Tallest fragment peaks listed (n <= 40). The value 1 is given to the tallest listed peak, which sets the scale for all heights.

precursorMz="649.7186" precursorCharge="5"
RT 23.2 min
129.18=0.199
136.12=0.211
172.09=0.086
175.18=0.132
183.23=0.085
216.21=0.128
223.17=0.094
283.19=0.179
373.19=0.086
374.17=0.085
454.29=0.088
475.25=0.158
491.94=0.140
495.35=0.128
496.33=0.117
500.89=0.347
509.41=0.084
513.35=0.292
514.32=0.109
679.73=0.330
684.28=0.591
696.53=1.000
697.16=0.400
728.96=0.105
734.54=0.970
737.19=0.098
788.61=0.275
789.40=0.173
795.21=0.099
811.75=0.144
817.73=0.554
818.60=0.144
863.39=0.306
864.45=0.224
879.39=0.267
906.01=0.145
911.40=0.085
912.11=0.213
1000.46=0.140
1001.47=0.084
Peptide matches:
  SKSPIPGQSYLGTERPSSVSSVHSEGDYHR - 0.90
Modifications: none
Molecular formula: C138H214N42O49
Mass error: +0.7 ppm
Explained intensity: 45%
Bond coverage: 10 of 29
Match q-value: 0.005
Taxon: Mus musculus
Precursor neutral mass: 3243.557 Da
Stretches of unproven order: S1-K2, S3-I5, G7-Q8, Y10-L11, G12-V22, S24-D27, Y28-H29
Peak identities:
ion	m/z
y_1+	175.18
y_3+	475.25
y_7+	863.39
y_8+	1000.46
y_8++	500.89
y_19+++	696.53
y_21+++	788.61
y_22+++	817.73
y_24+++	879.39
b_2+	216.21
b_5+	513.35
b_5-H2O+	495.35
imm(Y)	136.12
b_5+ isotope	514.32
y_8+ isotope	1001.47

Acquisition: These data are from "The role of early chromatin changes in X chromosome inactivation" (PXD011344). The sample was sourced from Mus musculus. For digestion, trypsin was used. The measurements used Orbitrap Fusion as the mass spectrometer and HCD for fragmentation. The fragment scans are low resolution (about ±0.5 m/z).